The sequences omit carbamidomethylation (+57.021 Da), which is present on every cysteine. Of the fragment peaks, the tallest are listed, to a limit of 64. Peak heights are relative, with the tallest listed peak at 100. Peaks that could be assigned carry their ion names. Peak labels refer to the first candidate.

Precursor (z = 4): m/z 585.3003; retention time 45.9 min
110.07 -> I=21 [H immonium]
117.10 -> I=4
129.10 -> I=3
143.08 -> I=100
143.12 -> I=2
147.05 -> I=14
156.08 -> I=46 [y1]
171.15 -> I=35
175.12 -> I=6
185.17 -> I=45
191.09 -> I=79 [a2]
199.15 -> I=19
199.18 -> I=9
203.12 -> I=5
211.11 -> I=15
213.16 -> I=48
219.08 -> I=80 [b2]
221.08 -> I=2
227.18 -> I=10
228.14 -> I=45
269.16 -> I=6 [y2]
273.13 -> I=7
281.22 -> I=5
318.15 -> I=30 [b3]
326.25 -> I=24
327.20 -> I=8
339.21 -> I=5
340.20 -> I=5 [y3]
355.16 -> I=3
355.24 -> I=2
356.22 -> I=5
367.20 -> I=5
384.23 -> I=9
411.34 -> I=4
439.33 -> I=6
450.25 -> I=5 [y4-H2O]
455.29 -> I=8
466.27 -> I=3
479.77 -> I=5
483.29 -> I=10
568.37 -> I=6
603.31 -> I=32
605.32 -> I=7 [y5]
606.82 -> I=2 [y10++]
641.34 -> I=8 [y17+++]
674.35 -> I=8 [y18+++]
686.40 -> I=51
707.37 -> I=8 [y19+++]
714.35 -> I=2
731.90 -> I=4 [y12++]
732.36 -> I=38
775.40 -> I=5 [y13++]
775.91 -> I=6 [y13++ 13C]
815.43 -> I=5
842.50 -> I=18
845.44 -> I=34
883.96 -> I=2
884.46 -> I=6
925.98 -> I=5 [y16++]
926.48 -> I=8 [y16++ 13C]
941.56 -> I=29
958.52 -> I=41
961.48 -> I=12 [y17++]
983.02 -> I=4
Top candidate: SMVVADSVSHITQHLQHQALH, 0.99
Modified residues: none
Molecular formula: C100H160N32O31S
Mass error: +3.1 ppm
Species: Homo sapiens
Neutral mass: 2337.172 Da
Residues the ladder does not order: S1-M2, D6-V8, H10-I11, T12-Q16, H17-Q18

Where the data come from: The sample comes from Homo sapiens. Peptides were fragmented with HCD.